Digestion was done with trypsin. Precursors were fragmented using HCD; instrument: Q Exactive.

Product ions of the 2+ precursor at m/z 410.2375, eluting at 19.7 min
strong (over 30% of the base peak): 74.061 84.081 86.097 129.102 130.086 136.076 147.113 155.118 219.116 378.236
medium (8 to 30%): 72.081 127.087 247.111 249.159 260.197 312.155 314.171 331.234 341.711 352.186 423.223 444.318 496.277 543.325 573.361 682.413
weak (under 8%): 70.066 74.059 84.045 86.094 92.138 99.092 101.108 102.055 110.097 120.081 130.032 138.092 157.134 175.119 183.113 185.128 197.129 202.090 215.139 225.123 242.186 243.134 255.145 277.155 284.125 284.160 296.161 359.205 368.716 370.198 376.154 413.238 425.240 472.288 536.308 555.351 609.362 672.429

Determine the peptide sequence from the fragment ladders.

The precursor at m/z 410.2375, charge 2+, has a neutral mass of 818.460 Da.

The y ions, taken from the C-terminus, build up from water plus a proton (19.018):
y1 147.113: +128.095 = K
y2 260.197: +113.084 = L/I
y3 331.234: +71.037 = A
y4 444.318: +113.084 = L/I
y5 573.361: +129.043 = E
y6 672.429: +99.068 = V
MH+ minus the last y ion: 147.04 = M(+15.99)

From the N-terminus, the b series, with one proton (1.007) as its origin:
b2 247.111: +246.104 = a gap that may be M(+15.99) + V (this step gives no order)
b3 376.154: +129.043 = E

matched_peptide = M[+15.9949]VEIALK; calculated_mass = 818.457 Da. The mass differences alone cannot distinguish L from I.

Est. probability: 99%
Peak labels: [(72.081, "V immonium"), (84.045, "E-18 immonium"), (84.081, "K-17 immonium"), (86.097, "L/I immonium"), (101.108, "K immonium"), (102.055, "E immonium"), (129.102, "y1-18"), (130.086, "y1-17"), (147.113, "y1"), (183.113, "b2-64"), (219.116, "a2"), (242.186, "y2-18"), (247.111, "b2"), (260.197, "y2"), (296.161, "EIA-18 internal"), (312.155, "b3-64"), (314.171, "EIA internal"), (331.234, "y3"), (376.154, "b3"), (378.236, "precursor-64^2+"), (413.238, "VEIA internal"), (425.240, "b4-64"), (444.318, "y4"), (496.277, "b5-64"), (555.351, "y5-18"), (573.361, "y5"), (609.362, "b6-64"), (672.429, "y6")]